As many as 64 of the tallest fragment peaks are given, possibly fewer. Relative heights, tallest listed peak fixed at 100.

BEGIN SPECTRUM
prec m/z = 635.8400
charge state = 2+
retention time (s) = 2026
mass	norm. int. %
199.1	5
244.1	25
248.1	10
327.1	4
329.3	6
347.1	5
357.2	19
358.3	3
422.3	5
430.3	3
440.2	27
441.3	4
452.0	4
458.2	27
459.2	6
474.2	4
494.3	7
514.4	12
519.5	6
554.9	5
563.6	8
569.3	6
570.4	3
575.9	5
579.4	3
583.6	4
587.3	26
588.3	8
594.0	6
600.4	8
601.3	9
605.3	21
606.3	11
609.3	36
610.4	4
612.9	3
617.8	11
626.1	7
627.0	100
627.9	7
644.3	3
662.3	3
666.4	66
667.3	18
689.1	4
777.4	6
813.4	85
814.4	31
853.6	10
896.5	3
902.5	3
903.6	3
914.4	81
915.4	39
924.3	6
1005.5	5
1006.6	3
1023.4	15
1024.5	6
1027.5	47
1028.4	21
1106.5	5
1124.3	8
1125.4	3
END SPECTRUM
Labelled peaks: 627.0 p-H2O++ | 813.4 y7 | 914.4 y8 | 666.4 y6 | 1027.5 y9 | 915.4 y8 M+1 | 609.3 y5 | 814.4 y7 M+1 | 440.2 b5-H2O | 458.2 b5 | 587.3 b6-H2O | 244.1 b3 | 605.3 b6 | 1028.4 y9 M+1 | 357.2 b4 | 667.3 y6 M+1 | 1023.4 b10 | 514.4 y9++ | 606.3 b6 M+1 | 248.1 y2 | 588.3 b6-H2O M+1 | 494.3 y4 | 1024.5 b10 M+1 | 777.4 b8 | 459.2 b5 M+1 | 924.3 b9 | 347.1 y3 | 1005.5 b10-H2O | 1106.5 b11-H2O | 610.4 y5 M+1 | 441.3 b5-H2O M+1 | 662.3 b7 | 644.3 b7-H2O | 1006.6 b10-H2O M+1 | 430.3 a5 | 358.3 b4 M+1
Proposed sequence: SGVLTFGDFVTK (prob. 99%)
Calculated monoisotopic mass: 1269.6605 Da
Precursor error: +3.9 ppm
Intensity explained: 84%
Backbone bonds with an ion: 8 of 11
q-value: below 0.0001
Protein: Orotate phosphoribosyltransferase (pyrE, A0AAC9QVD9)
Taxon: Eubacterium limosum

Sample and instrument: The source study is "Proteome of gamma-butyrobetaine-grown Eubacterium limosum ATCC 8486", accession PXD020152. Origin (species): Eubacterium limosum. Sample details: strain: ATCC 8486; genome: CP019962.1; material: cells; treatment: gamma-butyrobetaine as growth substrate; dose: 50 mM; medium: defined anaerobic low salt medium. The digest was prepared with trypsin. The peptides were measured on Orbitrap Fusion. MS2 resolution: low (0.5 m/z tolerance).